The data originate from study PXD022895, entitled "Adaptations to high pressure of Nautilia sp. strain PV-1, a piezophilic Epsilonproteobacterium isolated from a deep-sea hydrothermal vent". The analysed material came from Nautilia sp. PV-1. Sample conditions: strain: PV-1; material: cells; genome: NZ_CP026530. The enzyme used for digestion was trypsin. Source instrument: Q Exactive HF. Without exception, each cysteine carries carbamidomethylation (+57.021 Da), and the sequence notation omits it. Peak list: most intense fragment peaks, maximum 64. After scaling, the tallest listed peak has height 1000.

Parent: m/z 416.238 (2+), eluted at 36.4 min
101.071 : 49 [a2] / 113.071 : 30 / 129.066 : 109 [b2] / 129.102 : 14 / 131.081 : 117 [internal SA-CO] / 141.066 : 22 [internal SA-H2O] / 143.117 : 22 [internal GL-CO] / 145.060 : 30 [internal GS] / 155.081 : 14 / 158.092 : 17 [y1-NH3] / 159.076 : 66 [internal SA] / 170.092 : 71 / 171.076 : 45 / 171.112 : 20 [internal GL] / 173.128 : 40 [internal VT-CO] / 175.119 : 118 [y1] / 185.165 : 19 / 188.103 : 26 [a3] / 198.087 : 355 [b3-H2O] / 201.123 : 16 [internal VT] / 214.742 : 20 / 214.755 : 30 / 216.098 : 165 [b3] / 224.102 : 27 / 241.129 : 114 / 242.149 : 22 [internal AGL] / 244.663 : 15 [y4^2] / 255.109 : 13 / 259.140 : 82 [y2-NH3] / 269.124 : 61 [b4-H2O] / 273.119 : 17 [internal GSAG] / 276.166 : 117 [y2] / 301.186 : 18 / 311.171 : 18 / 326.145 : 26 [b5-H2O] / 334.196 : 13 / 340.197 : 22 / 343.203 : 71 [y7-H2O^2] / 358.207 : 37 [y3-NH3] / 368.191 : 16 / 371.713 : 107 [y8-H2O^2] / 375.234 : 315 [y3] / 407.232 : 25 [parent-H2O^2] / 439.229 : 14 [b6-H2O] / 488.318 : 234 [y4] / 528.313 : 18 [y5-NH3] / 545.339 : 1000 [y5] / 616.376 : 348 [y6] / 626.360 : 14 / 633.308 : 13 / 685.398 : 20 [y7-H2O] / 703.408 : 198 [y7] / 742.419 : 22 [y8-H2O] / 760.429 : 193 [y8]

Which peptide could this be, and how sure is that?
AGSAGLVTR
Confidence: confident